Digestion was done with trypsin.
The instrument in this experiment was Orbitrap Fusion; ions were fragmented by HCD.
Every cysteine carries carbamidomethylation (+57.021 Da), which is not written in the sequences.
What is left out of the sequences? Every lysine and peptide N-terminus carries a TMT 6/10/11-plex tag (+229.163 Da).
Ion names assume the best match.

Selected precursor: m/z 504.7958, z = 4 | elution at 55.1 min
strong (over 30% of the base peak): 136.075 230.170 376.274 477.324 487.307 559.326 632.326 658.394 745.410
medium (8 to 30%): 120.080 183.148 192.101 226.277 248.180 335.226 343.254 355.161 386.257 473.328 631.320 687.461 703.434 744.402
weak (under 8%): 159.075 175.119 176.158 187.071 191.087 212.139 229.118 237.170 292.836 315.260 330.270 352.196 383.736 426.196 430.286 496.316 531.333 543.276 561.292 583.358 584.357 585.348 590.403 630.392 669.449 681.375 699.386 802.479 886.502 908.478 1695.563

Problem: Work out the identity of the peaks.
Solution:
230.170: whole tag
315.260: a(1)+
335.226: y(4)-H2O++
343.254: b(1)+
376.274: y(1)+
430.286: b(2)+
477.324: y(2)+
531.333: a(3)+
559.326: b(3)+
590.403: y(3)+
658.394: b(4)+
669.449: y(4)-H2O+
687.461: y(4)+
802.479: y(5)+
886.502: b(6)+

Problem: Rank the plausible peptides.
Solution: ISEVLDAGTVDPLTK - 0.99

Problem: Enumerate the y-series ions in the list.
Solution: y1, y2, y3, y4 and y5.

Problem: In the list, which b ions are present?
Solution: b1, b2, b3, b4 and b6.